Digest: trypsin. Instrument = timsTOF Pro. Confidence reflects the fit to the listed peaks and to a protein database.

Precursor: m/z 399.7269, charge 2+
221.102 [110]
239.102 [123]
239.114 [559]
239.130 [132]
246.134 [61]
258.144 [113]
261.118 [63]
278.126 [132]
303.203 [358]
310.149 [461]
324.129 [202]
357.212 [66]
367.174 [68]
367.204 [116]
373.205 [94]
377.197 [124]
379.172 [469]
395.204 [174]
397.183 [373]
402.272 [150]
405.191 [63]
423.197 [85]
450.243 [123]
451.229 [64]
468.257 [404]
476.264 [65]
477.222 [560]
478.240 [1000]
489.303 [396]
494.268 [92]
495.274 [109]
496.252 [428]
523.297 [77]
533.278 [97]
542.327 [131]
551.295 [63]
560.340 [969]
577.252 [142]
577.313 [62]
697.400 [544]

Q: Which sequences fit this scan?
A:
* THASVVGK | 99%

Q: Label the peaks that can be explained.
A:
mz,ion
221.10,b2-H2O
239.11,b2
258.14,internal-ASV
303.20,y3
310.15,b3
357.21,internal-ASVV
379.17,b4-H2O
395.20,internal-HASV
397.18,b4
402.27,y4
468.26,a5
478.24,b5-H2O
489.30,y5
496.25,b5
542.33,y6-H2O
560.34,y6
577.31,b6-H2O
697.40,y7

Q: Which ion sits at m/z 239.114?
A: The peak at m/z 239.114 comes from b2, that is, the first 2 residues (TH), charge 1+.